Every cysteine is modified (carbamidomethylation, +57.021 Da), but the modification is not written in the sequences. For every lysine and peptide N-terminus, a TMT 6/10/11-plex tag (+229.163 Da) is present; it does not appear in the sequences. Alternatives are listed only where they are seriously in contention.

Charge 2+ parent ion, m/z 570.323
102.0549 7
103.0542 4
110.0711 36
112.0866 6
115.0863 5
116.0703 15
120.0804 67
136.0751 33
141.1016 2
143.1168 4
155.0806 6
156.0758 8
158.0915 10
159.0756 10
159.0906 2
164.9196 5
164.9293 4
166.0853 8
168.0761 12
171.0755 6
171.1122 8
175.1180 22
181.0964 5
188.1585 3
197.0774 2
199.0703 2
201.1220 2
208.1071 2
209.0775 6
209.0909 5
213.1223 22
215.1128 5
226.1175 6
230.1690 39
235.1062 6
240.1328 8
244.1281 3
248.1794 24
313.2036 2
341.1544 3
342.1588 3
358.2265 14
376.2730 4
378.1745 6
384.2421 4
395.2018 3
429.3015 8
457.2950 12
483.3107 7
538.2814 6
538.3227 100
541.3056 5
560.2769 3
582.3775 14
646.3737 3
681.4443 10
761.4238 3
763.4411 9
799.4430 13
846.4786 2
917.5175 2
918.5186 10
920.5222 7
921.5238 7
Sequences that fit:
1) M[Oxidation]AVVVYGR	0.90
Mods: oxidation on M1; Chemical formula: C48[13C]4H87N12[15N]O13S; Calculated mass: 1138.6372 Da; Explained intensity: 38%; Source protein: Interferon-activable protein 203 (Ifi203, O35368); Location: 342-349; Species: Mus musculus
Fragment assignments:
ion	m/z
precursor-CH4SO²⁺	538.3227
intact tag	230.1690
imm(Y)	136.0751
y1	175.1180
b4-CH4SO	582.3775
y1-NH3	158.0915
y7	763.4411
b3-CH4SO	483.3107
imm(R-NH3)	112.0866
y3-NH3	378.1745
y2-NH3	215.1128
b2-CH4SO	384.2421
y3	395.2018
b4	646.3737

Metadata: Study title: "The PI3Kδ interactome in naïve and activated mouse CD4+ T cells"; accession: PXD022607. Taxonomy: Mus musculus. Experimental condition: material: CD4+ T cell blasts; extract: streptavidin affinity purification; mixed: p110δ-AviTag vs control pull-down, unstimulated vs TCR-stimulated. enzyme=trypsin. Fragmentation by HCD; spectra measured on Q Exactive Plus.